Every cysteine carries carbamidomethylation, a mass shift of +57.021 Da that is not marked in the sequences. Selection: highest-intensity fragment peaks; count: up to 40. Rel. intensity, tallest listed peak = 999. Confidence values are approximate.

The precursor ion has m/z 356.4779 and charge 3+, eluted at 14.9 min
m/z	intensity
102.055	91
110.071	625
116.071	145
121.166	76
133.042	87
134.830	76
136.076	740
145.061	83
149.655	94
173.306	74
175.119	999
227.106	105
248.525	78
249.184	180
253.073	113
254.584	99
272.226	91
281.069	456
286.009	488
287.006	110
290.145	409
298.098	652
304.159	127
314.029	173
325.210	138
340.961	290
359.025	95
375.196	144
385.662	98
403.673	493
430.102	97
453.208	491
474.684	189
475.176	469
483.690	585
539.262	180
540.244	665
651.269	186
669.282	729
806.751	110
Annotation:
ion	m/z
y1	175.119
y2	290.145
y3	453.208
y3(2+)	227.106
y4	540.244
y5	669.282
y6(2+)	403.673
y7(2+)	483.690
y5-H2O	651.269
y7-H2O(2+)	474.684
y7-NH3(2+)	475.176
internal-CH	298.098
Imm-E	102.055
Imm-H	110.071
Imm-C(cam)	133.042
Imm-Y	136.076
Proposed peptide: TCHESYDR
ID confidence: 85%
Competing matches: another sequence or form [15%]
Formula: C42H62N14O17S
Calculated mass: 1066.4138 Da
Precursor error: -1.8 ppm
Matched intensity: 68%
Cleavages seen: 7 of 7
Measured neutral mass: 1066.412 Da

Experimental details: Organism(s): Homo sapiens. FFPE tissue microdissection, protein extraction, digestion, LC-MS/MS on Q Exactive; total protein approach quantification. Experimental condition: material: colorectal tissue, microdissected cells (FFPE); clinical group: adenoma. The peptides result from digestion with trypsin. The fragments were produced by HCD.